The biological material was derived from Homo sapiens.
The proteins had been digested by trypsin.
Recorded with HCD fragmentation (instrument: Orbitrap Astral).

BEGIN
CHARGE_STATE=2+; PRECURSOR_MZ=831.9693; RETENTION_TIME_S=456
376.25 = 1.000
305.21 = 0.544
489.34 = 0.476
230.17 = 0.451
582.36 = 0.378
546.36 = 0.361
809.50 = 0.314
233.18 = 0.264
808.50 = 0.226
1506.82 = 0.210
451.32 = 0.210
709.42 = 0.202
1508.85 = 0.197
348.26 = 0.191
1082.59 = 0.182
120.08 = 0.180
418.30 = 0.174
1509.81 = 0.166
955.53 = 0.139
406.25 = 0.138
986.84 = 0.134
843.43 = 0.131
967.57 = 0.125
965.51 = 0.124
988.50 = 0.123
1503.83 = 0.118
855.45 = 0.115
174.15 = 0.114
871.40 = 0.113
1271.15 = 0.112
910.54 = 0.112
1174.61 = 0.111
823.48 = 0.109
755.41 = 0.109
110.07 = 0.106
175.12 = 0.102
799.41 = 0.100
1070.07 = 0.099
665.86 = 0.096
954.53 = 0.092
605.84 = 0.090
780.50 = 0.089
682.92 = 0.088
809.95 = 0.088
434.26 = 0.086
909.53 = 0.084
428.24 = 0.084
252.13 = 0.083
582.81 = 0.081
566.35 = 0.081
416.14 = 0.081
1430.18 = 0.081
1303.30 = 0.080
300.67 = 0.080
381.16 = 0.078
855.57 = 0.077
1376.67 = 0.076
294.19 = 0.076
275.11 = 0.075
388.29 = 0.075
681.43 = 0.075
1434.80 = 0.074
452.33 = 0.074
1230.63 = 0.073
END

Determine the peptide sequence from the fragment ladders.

The uncharged mass of the precursor at m/z 831.9693 (2+) is 1661.924 Da.

y series, C-terminal end first, starting from the mass of water plus a proton (19.018):
y1 451.32: +432.30 = K(+304.21)
y2 582.36: +131.04 = M
y(n) 855.45: +273.09 = a stretch that the mass alone does not identify
y(n) 954.53: +99.08 = V
y(n) 1174.61: +220.08 = maybe G + Y; order not shown
Between the last y ion and the whole peptide (MH+): 488.32 = maybe A + L/I, after taking off the terminal +304.21; order not shown

b series, read from the N-terminus, starting from a proton (1.007):
b1 376.25: +375.24 = A with the terminal +304.21
b2 489.34: +113.09 = L/I
b3 546.36: +57.02 = G
b4 709.42: +163.06 = Y
b5 808.50: +99.08 = V
b6 909.53: +101.03 = T

From b 909.53, y 582.36 and the neutral mass: 172.05 = maybe D + G; order not shown

These steps get as far as [TMTpro]-ALGYVT{172.05}MK[TMTpro], leaving the gaps open. Each L may be isoleucine.

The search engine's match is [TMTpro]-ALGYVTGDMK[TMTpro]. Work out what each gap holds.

GD accounts for the 172.05 gap (calc. 172.048).
The whole peptide comes to 1661.931 Da, against 1661.924 measured.

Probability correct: 0.99
Assignments: {"y1": 451.32, "y2": 582.36, "y5": 855.45, "y5²⁺": 428.24, "y6": 954.53, "y8": 1174.61, "b1": 376.25, "b2": 489.34, "b3": 546.36, "b4": 709.42, "b5": 808.50, "b6": 909.53, "a1": 348.26, "a4": 681.43, "a5": 780.50, "whole tag": 305.21}